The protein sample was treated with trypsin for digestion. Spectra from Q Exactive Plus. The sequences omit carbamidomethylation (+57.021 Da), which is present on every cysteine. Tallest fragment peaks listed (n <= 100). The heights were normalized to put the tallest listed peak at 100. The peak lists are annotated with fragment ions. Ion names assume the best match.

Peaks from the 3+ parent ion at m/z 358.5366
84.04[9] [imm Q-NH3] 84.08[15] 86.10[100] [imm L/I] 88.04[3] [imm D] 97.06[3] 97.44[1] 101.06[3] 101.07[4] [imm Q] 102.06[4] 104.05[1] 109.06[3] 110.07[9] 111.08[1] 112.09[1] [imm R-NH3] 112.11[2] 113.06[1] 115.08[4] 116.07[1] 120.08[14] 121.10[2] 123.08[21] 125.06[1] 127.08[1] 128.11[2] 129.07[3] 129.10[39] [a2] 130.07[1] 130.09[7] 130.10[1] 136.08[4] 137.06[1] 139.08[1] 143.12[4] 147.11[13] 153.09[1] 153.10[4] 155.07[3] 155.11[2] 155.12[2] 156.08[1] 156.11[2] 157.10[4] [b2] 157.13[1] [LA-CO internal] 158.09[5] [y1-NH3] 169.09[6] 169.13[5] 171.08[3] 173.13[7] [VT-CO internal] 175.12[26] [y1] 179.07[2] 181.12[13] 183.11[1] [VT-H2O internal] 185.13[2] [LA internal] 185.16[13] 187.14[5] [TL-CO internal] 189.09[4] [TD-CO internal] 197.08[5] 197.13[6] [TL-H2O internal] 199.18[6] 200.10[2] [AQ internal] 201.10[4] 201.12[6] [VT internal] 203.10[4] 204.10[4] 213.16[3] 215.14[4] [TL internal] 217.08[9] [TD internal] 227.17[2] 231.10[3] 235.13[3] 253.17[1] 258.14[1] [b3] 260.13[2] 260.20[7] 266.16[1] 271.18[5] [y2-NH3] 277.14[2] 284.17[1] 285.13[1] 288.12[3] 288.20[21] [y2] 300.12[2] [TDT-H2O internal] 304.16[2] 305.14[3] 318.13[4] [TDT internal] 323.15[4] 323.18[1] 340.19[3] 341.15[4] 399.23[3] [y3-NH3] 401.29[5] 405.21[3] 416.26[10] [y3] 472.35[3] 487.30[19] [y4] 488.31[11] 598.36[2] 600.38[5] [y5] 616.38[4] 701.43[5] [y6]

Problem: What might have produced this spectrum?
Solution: GVTDTLAQIR (near certain)

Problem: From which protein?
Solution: SRC kinase signaling inhibitor 1 (Srcin1, Q9QWI6), residues 884 to 893.

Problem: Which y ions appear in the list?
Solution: y1, y2, y3, y4, y5 and y6.

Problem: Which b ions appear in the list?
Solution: b2 and b3.

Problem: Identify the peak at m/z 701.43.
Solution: What appears at m/z 701.43 is y6, namely the last 6 residues (TLAQIR), charge 1+.